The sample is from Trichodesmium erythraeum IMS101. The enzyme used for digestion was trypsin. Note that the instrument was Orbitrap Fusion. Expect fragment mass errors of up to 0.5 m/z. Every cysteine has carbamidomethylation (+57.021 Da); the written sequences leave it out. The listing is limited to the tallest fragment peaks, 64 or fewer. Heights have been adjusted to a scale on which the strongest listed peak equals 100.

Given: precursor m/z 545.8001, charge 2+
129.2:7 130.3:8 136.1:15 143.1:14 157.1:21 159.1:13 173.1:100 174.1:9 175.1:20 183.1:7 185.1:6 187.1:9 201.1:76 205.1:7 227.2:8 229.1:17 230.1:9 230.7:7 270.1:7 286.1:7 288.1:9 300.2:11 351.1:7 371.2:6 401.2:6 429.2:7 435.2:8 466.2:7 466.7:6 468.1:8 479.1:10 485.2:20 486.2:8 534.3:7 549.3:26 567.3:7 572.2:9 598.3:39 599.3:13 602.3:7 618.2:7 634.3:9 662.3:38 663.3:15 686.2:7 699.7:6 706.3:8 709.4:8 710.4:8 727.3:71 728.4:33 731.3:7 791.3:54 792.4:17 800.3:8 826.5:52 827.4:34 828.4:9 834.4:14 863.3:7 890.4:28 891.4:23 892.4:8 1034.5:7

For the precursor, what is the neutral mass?
1089.586 Da, found by subtracting 1.00728 from the m/z and multiplying the difference by 2.

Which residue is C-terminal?
Arginine (R).

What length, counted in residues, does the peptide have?
A total of 9 residues.

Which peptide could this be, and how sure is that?
#1 SLVELNM(+15.99)IR | very high

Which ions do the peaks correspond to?
ion	m/z
y1-H2O	157.1
a2	173.1
y1	175.1
b2-H2O	183.1
b2	201.1
y2-H2O	270.1
y2	288.1
b3	300.2
a4	401.2
b4	429.2
y3	435.2
y4	549.3
y5	662.3
y5 isotope	663.3
y6	791.3
y6 isotope	792.4
y7	890.4